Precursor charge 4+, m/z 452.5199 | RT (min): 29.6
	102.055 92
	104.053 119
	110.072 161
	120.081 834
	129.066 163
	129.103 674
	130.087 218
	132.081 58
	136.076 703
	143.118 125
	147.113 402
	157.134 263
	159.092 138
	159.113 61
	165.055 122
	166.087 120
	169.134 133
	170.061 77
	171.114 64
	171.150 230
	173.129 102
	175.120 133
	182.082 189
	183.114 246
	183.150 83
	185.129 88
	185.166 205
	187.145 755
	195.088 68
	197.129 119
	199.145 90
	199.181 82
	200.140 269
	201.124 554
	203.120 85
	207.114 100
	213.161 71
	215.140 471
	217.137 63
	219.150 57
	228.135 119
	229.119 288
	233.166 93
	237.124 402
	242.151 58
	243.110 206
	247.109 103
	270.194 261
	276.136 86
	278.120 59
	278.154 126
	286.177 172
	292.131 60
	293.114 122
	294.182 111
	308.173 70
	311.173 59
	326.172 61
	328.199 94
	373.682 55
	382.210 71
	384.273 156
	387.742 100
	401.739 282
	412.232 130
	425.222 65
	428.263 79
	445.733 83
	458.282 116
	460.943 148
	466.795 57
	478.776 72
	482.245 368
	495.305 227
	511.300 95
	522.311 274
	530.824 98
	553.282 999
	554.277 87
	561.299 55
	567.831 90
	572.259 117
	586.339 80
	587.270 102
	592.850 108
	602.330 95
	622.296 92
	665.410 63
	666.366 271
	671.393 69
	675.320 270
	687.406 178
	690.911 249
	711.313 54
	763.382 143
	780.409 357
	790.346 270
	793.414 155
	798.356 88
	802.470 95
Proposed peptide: VVEVPVEVVKEEPVKK
Chance of being right: 0.90
Mods: none
Molecular formula: C83H143N19O25
Mass error: +0.1 ppm
Explained intensity: 13%
Precursor neutral mass: 1806.050 Da
Stretches of unproven order: E3-V4, P5-V6, E7-K15
Peaks accounted for:
m/z 102.055: immonium E
m/z 129.103: y1-18
m/z 130.087: y1-17
m/z 147.113: y1
m/z 171.150: a2
m/z 199.145: b2
m/z 460.943: y12^3+
m/z 530.824: b10-18^2+
m/z 592.850: y10^2+
m/z 690.911: y12^2+

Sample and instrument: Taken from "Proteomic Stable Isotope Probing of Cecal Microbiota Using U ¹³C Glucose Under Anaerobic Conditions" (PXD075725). Digestion of the proteins employed trypsin. Run on Orbitrap Fusion Lumos, fragmented with HCD.